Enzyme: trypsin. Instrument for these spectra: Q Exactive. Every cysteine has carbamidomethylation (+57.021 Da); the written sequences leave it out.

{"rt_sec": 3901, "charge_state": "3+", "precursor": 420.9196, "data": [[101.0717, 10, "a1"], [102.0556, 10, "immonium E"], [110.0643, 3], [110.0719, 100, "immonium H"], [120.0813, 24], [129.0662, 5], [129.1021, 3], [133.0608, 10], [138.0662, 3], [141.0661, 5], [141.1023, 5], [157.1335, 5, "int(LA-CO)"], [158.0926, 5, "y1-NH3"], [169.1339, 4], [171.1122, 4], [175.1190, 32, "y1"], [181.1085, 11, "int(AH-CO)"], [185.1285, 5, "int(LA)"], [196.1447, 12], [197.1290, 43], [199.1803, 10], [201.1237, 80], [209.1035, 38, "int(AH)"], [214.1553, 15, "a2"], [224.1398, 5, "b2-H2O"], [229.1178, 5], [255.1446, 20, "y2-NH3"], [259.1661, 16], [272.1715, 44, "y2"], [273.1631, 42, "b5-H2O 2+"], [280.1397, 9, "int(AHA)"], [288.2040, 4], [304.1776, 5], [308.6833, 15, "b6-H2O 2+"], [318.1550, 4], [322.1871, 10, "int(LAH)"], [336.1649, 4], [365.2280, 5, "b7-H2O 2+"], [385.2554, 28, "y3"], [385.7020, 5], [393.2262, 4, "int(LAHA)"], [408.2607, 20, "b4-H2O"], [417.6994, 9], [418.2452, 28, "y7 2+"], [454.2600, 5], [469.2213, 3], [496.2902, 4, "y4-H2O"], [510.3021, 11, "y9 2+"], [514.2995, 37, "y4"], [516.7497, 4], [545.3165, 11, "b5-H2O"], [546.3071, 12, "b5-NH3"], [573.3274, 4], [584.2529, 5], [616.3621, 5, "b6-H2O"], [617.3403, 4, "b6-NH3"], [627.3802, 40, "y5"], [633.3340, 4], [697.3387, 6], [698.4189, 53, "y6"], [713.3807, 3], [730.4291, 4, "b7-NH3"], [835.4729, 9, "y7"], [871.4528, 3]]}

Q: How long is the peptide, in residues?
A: 11 residues long.

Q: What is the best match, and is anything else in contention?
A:
1. QLLAHALELPR, probability 0.99

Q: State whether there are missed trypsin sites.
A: None.

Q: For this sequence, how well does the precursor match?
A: The m/z calculates to 420.9189, so the error is +1.6 ppm.